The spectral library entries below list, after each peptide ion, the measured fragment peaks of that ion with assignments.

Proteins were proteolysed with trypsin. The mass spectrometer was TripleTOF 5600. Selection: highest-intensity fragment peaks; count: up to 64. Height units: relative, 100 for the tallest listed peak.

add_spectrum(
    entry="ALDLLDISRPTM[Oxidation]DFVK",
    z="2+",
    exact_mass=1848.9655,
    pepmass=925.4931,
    productMz=[147.1101, 157.1318, 246.1784, 300.1509, 325.1725, 342.1927, 385.2419, 386.2263, 393.2519, 413.2380, 461.1708, 481.2812, 501.2808, 508.2821, 526.3222, 528.2606, 641.3470, 714.3688, 759.3919, 767.8800, 770.4235, 789.4108, 790.3945, 823.3930, 833.4312, 838.3961, 841.4764, 853.4129, 893.4510, 893.4874, 893.5129, 904.4564, 916.4593, 916.5167, 922.5123, 922.5723, 932.4077, 932.4755, 949.4160, 986.4938, 997.5624, 1044.5081, 1058.5255, 1063.5863, 1079.4921, 1096.5328, 1145.6449, 1192.5516, 1209.6287, 1245.6448, 1260.6575, 1261.6260, 1307.6316, 1324.6399, 1373.7605, 1393.7749, 1457.7189, 1457.7261, 1486.8322, 1540.7345, 1545.7410, 1550.8120, 1735.7990, 2755.3430],
    ab=[15, 10, 13, 56, 10, 10, 21, 12, 35, 38, 13, 11, 21, 10, 19, 12, 35, 13, 11, 11, 13, 14, 15, 10, 10, 11, 11, 34, 21, 100, 100, 12, 14, 23, 16, 18, 15, 13, 13, 14, 42, 21, 14, 13, 29, 19, 19, 11, 13, 13, 16, 10, 13, 26, 18, 21, 40, 13, 16, 12, 11, 29, 19, 43],
    label=["y1", "a2", "y2", "b3", "", "", "a4", "", "y3", "b4", "internal PTM[Oxidation]D", "", "", "y4", "b5", "", "b6", "", "", "", "", "y7-CH4SO", "", "", "y14²⁺", "", "b8", "y7", "", "parent-CH4SO²⁺", "", "", "", "", "", "", "", "", "", "", "b9", "", "", "", "", "y9", "", "", "y10", "", "y11-CH4SO", "", "y11-NH3", "y11", "", "", "", "b13", "", "", "", "y13", "", ""]
)
Probability: 99%

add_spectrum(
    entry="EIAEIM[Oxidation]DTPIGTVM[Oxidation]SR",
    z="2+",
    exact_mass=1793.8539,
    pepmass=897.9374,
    productMz=[253.0972, 296.1618, 314.1673, 334.1289, 409.1873, 425.2151, 443.2176, 508.2555, 538.2859, 556.2990, 602.3361, 609.2952, 628.2880, 628.3063, 666.3100, 666.3318, 676.3635, 677.3207, 703.3389, 763.4000, 776.8658, 812.4633, 862.4299, 867.4315, 870.4329, 870.4613, 871.4098, 876.4552, 876.4786, 901.3923, 901.4223, 911.9337, 911.9640, 919.3912, 919.4247, 970.5228, 976.5333, 977.4974, 977.5171, 995.5049, 1074.5276, 1089.6078, 1092.5457, 1092.5854, 1096.5262, 1098.5701, 1099.5416, 1111.5718, 1129.5421, 1175.5500, 1175.5978, 1195.6112, 1197.6365, 1239.5691, 1239.5992, 1284.6284, 1288.6533, 1352.6599, 1408.7001, 1534.7264, 1576.7788, 1712.8501, 1730.8423, 1776.8660],
    ab=[16, 18, 13, 11, 19, 15, 30, 17, 15, 16, 13, 11, 20, 12, 40, 34, 13, 11, 24, 20, 12, 29, 13, 18, 100, 52, 18, 63, 68, 20, 23, 16, 13, 25, 26, 11, 14, 23, 18, 10, 11, 32, 33, 21, 11, 12, 15, 20, 16, 11, 12, 15, 14, 40, 26, 13, 12, 34, 14, 11, 18, 11, 14, 50],
    label=["", "b3-H2O", "b3", "", "y3", "", "b4", "y4", "b5-H2O", "b5", "", "y5", "", "", "", "y6", "", "", "b6", "", "y14²⁺", "y8-CH4SO", "", "", "", "", "", "y8", "", "b8-H2O", "", "", "", "b8", "", "", "", "", "y9", "", "y10-H2O", "", "y10", "", "", "", "", "", "b10", "", "", "", "", "y11", "", "", "y12-CH4SO", "y12", "", "y14-H2O", "", "", "", ""]
)
Probability: 90%

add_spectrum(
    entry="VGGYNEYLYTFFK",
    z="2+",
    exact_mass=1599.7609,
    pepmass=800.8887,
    productMz=[120.0798, 136.0737, 157.0947, 214.1193, 244.0936, 277.1465, 278.1087, 294.1811, 349.1842, 377.1764, 394.1744, 407.1594, 435.0053, 441.2492, 446.1977, 447.2109, 463.2348, 474.1944, 491.2324, 504.1742, 542.2851, 542.3013, 575.2369, 583.3220, 603.2450, 620.2668, 639.2413, 642.3445, 687.3531, 705.3427, 705.3682, 748.3165, 755.3588, 756.3730, 766.3198, 773.3484, 783.3448, 784.4392, 792.3852, 809.4252, 818.4265, 818.4463, 836.4059, 845.4044, 846.4266, 868.4360, 896.4328, 981.4885, 981.5298, 1037.5574, 1110.5035, 1110.5477, 1110.5918, 1206.5828, 1224.5522, 1224.5900, 1339.6223, 1444.6317, 1444.6478, 1445.7341, 1501.6638, 1501.7278, 1564.7960, 1600.7711],
    ab=[1, 2, 2, 2, 1, 1, 2, 3, 4, 1, 1, 2, 1, 4, 2, 1, 1, 2, 2, 1, 3, 5, 1, 4, 5, 2, 2, 1, 2, 5, 4, 1, 2, 4, 2, 1, 1, 1, 2, 1, 1, 6, 1, 1, 2, 1, 2, 6, 8, 2, 1, 3, 3, 2, 1, 8, 2, 1, 2, 1, 1, 3, 2, 100],
    label=["Imm-F", "Imm-Y", "b2", "b3", "", "", "", "y2", "a4", "b4", "", "", "", "y3", "", "", "", "b5-NH3", "b5", "", "", "y4", "", "", "b6-NH3", "b6", "", "", "y5-H2O", "", "y5", "", "", "", "", "", "b7", "", "parent-NH3²⁺", "", "", "y6", "", "", "", "", "", "y7", "", "", "", "y8", "", "y9-H2O", "", "y9", "", "", "", "", "", "y12", "", "parent"]
)
Probability: 99%

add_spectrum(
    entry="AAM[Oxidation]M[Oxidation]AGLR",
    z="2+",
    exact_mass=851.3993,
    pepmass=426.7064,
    productMz=[115.0869, 158.0935, 175.1180, 284.1212, 286.1441, 345.2236, 355.6742, 416.2685, 499.3005, 563.2957, 582.3301, 596.3056, 597.2866, 646.3364, 664.2443],
    ab=[57, 57, 71, 38, 43, 100, 57, 43, 76, 43, 61, 43, 29, 43, 29],
    label=["a2", "y1-NH3", "y1", "", "", "y3", "y6²⁺", "y4", "y5-CH4SO", "y5", "", "", "", "y6-CH4SO", ""]
)
Probability: 99%